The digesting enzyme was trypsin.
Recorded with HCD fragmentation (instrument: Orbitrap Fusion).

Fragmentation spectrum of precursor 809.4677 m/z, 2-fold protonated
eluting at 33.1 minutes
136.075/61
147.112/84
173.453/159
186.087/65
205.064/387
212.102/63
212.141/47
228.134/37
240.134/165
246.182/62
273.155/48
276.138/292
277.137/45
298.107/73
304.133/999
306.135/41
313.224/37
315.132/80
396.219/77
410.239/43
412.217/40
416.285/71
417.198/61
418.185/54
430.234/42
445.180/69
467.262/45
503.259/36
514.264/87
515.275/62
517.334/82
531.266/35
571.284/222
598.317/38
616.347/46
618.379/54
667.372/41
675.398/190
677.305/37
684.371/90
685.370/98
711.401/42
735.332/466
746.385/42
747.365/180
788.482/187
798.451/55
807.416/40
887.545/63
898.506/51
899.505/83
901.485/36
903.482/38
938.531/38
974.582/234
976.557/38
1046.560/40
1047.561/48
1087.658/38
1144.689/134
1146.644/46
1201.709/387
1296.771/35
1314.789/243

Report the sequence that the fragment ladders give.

The precursor appears at m/z 809.4677 with charge 2+; its neutral mass is 1616.921 Da.

With water plus a proton (19.018) as the starting point, the y ladder from the C-terminus reads:
y1 147.112: +128.094 = K
y2 246.182: +99.070 = V
y4 416.285: +170.103 = possibly A + V, or G + L/I
y5 517.334: +101.049 = T
y6 618.379: +101.045 = T
y7 675.398: +57.019 = G
y8 788.482: +113.084 = L/I
y9 887.545: +99.063 = V
y10 974.582: +87.037 = S
y11 1087.658: +113.076 = L/I
y12 1144.689: +57.031 = G
y13 1201.709: +57.020 = G
y14 1314.789: +113.080 = L/I
Delta (MH+ - last y): 303.14 = possibly M(+15.99) + R

Series: b; read from: N-terminus; start: a proton (1.007):
b2 205.064: +204.057 = possibly G + M(+15.99)
b3 304.133: +99.069 = V
b 531.266: +227.133 = possibly A + R, or L/I + N, or Q + V

Sequence with mass gaps: {204.057}VLGGLSVLGTT{170.103}VK. L stands for leucine or isoleucine, which have the same mass.

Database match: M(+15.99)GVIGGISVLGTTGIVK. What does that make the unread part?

Gap 204.057 -> M(+15.99)G (204.057)
Gap 170.103 -> GI (170.106)
The whole peptide comes to 1616.917 Da, against 1616.921 measured.

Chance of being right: 99%
Matched peaks: 147.112 = y1 | 205.064 = b2 | 228.134 = internal IGG | 240.134 = b3-64 | 246.182 = y2 | 276.138 = a3 | 304.133 = b3 | 410.239 = b5-64 | 416.285 = y4 | 467.262 = b6-64 | 503.259 = a6 | 517.334 = y5 | 531.266 = b6 | 618.379 = y6 | 667.372 = b8-64 | 675.398 = y7 | 788.482 = y8 | 887.545 = y9 | 974.582 = y10 | 1087.658 = y11 | 1144.689 = y12 | 1201.709 = y13 | 1296.771 = y14-18 | 1314.789 = y14